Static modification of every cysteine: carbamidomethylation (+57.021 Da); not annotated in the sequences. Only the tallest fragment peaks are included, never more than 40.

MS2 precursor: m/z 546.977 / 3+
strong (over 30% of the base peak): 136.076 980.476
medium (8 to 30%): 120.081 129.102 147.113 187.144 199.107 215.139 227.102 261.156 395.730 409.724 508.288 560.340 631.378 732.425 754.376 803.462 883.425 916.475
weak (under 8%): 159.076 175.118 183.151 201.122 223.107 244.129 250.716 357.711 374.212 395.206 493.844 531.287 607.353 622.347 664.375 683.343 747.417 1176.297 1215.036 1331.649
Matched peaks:
147.11 → y1
261.16 → y2
560.34 → y5
631.38 → y6
732.43 → y7
803.46 → y8
395.21 → b4
508.29 → b5
607.35 → b6
664.38 → b7
129.10 → y1-H2O
244.13 → y2-NH3
357.71 → y7-H2O++
747.42 → b8-H2O
374.21 → b8-H2O++
531.29 → b12-H2O++
Top hit: HSIGLVGTAATASLVNK (0.99)
Modifications: none; Chemical formula: C71H123N21O23; Calculated monoisotopic mass: 1637.9101 Da; Backbone bonds with an ion: 10 of 16; Organism: Flavobacterium johnsoniae; Measured neutral mass: 1637.909 Da

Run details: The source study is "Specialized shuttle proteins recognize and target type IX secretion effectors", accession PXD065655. Taxon: Flavobacterium johnsoniae. Experimental condition: strain: CJ1827 (streptomycin-resistant derivative of ATCC 17061); material: cell lysate; medium: Casitone Yeast Extract (CYE); extract: anti-GFP co-immunoprecipitation after DSSO cross-linking. Enzymatic digestion was performed using trypsin. Measurements were performed with Q Exactive Plus as the instrument. Fragments with a clear isotope pattern were recalculated as singly charged ions.